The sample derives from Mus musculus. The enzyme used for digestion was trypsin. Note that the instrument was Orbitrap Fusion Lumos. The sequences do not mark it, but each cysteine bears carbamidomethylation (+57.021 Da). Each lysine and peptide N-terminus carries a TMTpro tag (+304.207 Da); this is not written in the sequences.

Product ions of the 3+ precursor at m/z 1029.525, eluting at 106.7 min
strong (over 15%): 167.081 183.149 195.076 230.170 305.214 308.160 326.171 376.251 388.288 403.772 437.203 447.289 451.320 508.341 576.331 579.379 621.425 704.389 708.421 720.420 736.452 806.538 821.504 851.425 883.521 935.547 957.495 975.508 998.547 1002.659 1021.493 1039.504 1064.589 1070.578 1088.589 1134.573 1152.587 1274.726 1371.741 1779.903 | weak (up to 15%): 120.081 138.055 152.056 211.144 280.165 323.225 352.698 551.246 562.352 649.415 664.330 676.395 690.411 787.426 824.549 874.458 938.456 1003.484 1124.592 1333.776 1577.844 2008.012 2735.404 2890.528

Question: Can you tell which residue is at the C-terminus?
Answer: It is lysine (K).

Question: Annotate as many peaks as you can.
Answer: y(1) at 451.320 | y(2) at 579.379 | y(3) at 708.421 | y(4) at 821.504 | y(5) at 935.547 | y(6) at 1064.589 | y(8) at 1274.726 | b(1) at 376.251 | b(2) at 447.289 | b(3) at 576.331 | b(4) at 704.389 | b(5) at 851.425 | b(6) at 938.456 | b(7) at 1039.504 | b(8) at 1152.587 | y(2)-NH3 at 562.352 | y(3)-H2O at 690.411 | b(5)-CH4SO at 787.426 | b(6)-CH4SO at 874.458 | b(7)-CH4SO at 975.508 | b(7)-H2O at 1021.493 | b(8)-CH4SO at 1088.589 | b(8)-H2O at 1134.573 | a(4) at 676.395 | a(8) at 1124.592 | int. LP-CO at 183.149 | int. LP at 211.144 | int. PID at 326.171 | intact tag at 305.214

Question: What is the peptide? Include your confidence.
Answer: AAEQM(ox)STLPIDAPS(ph)PLENLEQK (99%)

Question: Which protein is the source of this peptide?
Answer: Microtubule-associated protein 4 (Map4, P27546), residues 604 to 625.